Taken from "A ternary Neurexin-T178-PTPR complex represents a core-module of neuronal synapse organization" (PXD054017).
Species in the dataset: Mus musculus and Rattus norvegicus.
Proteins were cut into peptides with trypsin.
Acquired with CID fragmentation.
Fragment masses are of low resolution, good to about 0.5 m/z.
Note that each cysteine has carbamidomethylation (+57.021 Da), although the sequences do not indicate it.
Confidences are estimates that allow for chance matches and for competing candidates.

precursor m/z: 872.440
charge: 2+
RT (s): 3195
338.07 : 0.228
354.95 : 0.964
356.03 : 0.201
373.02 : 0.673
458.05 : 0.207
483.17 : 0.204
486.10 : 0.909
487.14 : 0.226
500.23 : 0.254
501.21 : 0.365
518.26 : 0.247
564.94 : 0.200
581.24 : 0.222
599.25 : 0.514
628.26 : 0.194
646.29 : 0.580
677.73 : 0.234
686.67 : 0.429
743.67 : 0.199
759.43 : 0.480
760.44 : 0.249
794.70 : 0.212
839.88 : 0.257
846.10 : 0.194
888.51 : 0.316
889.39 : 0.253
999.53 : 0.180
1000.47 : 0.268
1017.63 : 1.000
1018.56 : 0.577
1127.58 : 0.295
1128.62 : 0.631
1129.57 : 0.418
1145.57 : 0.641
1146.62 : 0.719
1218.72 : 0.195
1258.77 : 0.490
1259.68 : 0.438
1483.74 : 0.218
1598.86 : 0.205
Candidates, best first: {"(+27.99)-QTDLLQEELKQENK": "90%"}
Modifications: formylation on the N-terminus
Calculated monoisotopic mass: 1742.8687 Da
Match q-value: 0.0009
Organism: Mus musculus
Peak annotations:
373.02: b3
486.10: b4
487.14: b4 M+1
500.23: y4-H2O or y8-H2O^2+
501.21: y4-NH3
518.26: y4
581.24: b5-H2O
599.25: b5
628.26: y5-H2O
646.29: y5
686.67: y11^2+
759.43: y6
760.44: y6 M+1
794.70: y13^2+
888.51: y7
999.53: y8-H2O
1000.47: y8-NH3
1017.63: y8
1018.56: y8 M+1
1127.58: y9-H2O
1145.57: y9
1258.77: y10
1259.68: y10 M+1
1483.74: b12